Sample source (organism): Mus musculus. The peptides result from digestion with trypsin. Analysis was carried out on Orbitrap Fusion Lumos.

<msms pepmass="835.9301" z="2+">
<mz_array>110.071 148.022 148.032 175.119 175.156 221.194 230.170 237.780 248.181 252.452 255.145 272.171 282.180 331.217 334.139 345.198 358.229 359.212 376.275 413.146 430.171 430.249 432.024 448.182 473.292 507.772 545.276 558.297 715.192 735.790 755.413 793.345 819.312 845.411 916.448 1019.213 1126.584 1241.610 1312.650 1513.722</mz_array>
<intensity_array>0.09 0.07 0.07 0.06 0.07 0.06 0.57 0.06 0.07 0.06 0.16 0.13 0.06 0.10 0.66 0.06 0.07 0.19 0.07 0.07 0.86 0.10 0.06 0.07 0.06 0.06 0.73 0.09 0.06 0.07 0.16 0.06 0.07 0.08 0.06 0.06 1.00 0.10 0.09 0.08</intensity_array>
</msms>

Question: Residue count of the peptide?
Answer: Length: 14 residues.

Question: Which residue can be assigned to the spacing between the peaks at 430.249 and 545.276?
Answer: The peaks are 115.027 apart, matching aspartate (D) with residue mass 115.027.

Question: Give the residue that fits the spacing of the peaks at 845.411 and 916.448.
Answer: The gap amounts to 71.037; the matching residue is alanine (A) at residue mass 71.037.

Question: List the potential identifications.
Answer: (tmt)-EADPLAASEASQPR - 0.99

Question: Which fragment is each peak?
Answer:
mz,ion
175.119,y1
230.170,whole tag
255.145,y2-NH3
272.171,y2
282.180,internal PLA
331.217,a1
359.212,b1
430.249,b2
545.276,b3
558.297,y5
755.413,b5
845.411,y8
916.448,y9
1126.584,y11
1241.610,y12
1312.650,y13

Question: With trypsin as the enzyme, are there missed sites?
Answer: No, none.

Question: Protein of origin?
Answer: Phosphatidylinositol 4-kinase alpha (Pi4ka, E9Q3L2), residues 1276 to 1289.